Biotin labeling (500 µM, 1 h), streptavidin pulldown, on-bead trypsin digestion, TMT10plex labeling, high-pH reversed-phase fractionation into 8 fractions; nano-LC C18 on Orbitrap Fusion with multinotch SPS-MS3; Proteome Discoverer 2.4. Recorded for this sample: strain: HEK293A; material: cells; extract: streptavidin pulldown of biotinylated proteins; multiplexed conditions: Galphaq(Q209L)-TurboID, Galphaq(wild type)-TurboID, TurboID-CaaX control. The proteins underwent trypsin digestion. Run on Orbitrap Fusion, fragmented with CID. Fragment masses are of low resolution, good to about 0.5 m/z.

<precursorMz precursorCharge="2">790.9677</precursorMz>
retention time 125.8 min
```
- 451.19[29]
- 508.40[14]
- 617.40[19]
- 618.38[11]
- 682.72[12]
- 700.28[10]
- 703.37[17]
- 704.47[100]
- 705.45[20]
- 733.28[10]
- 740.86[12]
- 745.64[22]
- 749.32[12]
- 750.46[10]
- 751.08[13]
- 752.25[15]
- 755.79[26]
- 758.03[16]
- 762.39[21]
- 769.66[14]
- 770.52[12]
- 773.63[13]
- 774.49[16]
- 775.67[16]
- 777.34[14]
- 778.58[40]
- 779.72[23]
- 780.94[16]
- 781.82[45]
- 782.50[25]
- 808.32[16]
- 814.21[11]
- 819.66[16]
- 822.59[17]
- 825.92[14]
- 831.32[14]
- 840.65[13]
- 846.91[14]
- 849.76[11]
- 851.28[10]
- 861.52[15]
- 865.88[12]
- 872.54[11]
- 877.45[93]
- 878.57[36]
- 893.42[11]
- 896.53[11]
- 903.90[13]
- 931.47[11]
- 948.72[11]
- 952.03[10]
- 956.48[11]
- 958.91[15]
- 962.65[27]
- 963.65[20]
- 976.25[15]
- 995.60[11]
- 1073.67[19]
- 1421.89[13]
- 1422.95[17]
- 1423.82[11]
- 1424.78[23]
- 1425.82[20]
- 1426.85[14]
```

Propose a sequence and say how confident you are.
[TMTpro]-GLTWDPVGK[TMTpro] [good]

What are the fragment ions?
451.19,y1
508.40,y2
704.47,y4
762.39,b4
877.45,b5
1073.67,b7
956.48,b6-H2O
781.82,prec-H2O++
705.45,y4 isotope
878.57,b5 isotope

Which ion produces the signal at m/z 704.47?
The peak at m/z 704.47 is y4: the last 4 residues (PVGK), charge 1+.

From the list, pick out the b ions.
b4, b5 and b7.